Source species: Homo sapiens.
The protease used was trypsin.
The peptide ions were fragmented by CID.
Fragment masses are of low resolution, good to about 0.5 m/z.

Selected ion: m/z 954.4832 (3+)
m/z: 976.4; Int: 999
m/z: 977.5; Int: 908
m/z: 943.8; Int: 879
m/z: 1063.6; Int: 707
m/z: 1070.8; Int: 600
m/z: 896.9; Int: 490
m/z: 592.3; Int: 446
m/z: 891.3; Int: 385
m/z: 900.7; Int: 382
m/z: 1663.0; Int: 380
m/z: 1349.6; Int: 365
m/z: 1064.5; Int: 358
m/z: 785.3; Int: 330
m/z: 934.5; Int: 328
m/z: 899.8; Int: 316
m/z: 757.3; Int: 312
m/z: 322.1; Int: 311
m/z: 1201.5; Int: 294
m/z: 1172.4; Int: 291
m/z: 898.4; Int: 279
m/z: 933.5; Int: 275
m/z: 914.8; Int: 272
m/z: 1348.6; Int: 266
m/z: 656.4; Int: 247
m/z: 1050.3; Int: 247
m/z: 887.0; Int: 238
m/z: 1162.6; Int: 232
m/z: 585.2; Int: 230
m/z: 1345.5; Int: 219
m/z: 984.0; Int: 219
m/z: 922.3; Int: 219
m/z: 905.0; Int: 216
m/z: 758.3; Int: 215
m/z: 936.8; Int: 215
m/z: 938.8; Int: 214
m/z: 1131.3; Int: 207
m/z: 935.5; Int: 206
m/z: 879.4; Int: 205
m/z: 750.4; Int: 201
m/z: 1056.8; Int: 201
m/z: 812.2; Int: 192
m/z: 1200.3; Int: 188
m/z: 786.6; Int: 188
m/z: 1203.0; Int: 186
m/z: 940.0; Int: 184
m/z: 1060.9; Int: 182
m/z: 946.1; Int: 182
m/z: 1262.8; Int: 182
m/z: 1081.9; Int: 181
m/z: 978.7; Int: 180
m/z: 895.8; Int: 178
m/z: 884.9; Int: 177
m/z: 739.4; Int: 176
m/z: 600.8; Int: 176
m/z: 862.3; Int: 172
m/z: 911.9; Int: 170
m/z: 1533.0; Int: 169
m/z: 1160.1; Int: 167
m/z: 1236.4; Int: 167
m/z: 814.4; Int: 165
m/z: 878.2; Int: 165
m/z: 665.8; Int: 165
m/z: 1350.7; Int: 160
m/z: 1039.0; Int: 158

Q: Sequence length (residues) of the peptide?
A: 23 amino acid residues.

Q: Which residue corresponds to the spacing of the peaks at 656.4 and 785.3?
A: The gap is 128.9, which matches glutamate (E), residue mass 129.0.

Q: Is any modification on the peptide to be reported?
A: Yes, the peptide bears a TMT 6/10/11-plex tag on the N-terminus.

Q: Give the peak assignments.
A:
322.1 y2 +FR
750.4 y6
879.4 y7 +E
976.4 y8 +P
1063.6 y9 +S
1200.3 y10 +H
600.8 y10^2
665.8 y11^2 +E
757.3 y13^2 +LA
1039.0 y18^2
1203.0 y21^2 +QAE
585.2 b3 +[TMT6plex]-NLQ
656.4 b4 +A
785.3 b5 +E
898.4 b6 +L
1348.6 b10
899.8 b14^2
943.8 b15^2 +S
1056.8 b17^2 +PE
1162.6 b19^2 +LV
862.3 y7-NH3
934.5 b15-H2O^2
1064.5 y9 iso1

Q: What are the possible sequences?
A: [TMT6plex]-NLQAELGDYDLAEHSPELVSEFR (0.99)

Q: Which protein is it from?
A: Band 4.1-like protein 5 (EPB41L5, Q9HCM4), residues 166 to 188.